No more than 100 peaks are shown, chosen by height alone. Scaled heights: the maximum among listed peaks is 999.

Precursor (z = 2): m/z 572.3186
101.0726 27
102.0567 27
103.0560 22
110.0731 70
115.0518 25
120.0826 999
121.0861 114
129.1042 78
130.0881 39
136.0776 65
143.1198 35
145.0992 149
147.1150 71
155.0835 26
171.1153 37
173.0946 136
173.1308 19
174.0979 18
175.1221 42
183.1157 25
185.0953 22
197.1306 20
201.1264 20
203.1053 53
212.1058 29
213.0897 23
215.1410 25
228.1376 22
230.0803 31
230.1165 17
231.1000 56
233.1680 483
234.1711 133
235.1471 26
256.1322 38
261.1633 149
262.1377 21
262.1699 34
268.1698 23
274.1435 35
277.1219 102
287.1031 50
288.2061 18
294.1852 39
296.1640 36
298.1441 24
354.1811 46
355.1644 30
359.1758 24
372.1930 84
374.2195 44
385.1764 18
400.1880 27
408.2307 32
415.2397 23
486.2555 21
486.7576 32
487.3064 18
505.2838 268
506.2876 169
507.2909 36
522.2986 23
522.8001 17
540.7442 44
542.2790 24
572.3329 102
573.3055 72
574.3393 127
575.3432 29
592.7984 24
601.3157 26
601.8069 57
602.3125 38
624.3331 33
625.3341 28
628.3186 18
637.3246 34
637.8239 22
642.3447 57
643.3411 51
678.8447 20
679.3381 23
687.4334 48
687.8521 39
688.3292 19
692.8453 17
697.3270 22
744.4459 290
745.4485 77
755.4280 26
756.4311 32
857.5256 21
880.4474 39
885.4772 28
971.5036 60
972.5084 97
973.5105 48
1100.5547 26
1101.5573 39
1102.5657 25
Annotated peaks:
101.0726  imm Q
115.0518  b2
175.1221  y1
230.0803  b3
287.1031  b4
372.1930  a5
374.2195  y3
400.1880  b5
487.3064  y4
574.3393  y5
575.3432  y5+i
744.4459  y7
745.4485  y7+i
857.5256  y8
Candidate peptides: {"GGN[Deamidated]GLGLSIAQR": "high, 90%"}
Monoisotopic mass: 1142.6044 Da; Precursor mass error: +16.0 ppm; Matched intensity: 14%; Cleavages seen: 8 of 11; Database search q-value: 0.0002; Order not shown by the fragments: G6-L7, A10-Q11

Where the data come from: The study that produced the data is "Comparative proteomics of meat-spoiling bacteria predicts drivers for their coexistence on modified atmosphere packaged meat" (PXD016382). Sample conditions: material: bacterial cells; medium: meat simulation medium; time: exponential growth phase. The protease used was trypsin. The measurements used Q Exactive HF-X as the mass spectrometer and HCD for fragmentation.